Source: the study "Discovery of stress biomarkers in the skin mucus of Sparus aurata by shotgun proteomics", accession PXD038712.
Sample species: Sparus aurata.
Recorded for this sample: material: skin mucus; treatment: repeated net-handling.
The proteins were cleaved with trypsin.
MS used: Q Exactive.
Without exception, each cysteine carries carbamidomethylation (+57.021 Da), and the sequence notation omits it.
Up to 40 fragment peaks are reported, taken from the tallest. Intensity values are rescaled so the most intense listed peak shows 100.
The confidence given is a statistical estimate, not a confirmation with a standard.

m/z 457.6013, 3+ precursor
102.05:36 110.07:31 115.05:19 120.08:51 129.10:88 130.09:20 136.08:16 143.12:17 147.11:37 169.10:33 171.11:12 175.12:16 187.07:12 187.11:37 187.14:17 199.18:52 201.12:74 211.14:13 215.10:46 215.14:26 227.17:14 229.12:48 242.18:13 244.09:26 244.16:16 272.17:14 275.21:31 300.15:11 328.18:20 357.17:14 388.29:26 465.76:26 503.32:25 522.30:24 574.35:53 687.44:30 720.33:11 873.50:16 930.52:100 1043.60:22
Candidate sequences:
  VDLLGGELADIKK (firm)
PTMs: none; Bond coverage: 10 of 12; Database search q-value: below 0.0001; Organism: Sparus aurata
Fragment ions:
147.11 → y1 +K
275.21 → y2 +K
388.29 → y3 +I
503.32 → y4 +D
574.35 → y5 +A
687.44 → y6 +L
873.50 → y8 +GE
930.52 → y9 +G
465.76 → y9^2
1043.60 → y10 +L
522.30 → y10^2
215.10 → b2 +VD
328.18 → b3 +L
129.10 → y1-18
130.09 → y1-17
187.11 → a2
115.05 → GG internal
143.12 → LG-28 internal
171.11 → LG internal
187.07 → GE internal
199.18 → LL-28 internal
201.12 → DL-28 internal
227.17 → LL internal
229.12 → DL internal
242.18 → IK internal
244.09 → GGE internal
300.15 → GEL internal
357.17 → LGGE internal
102.05 → imm(E)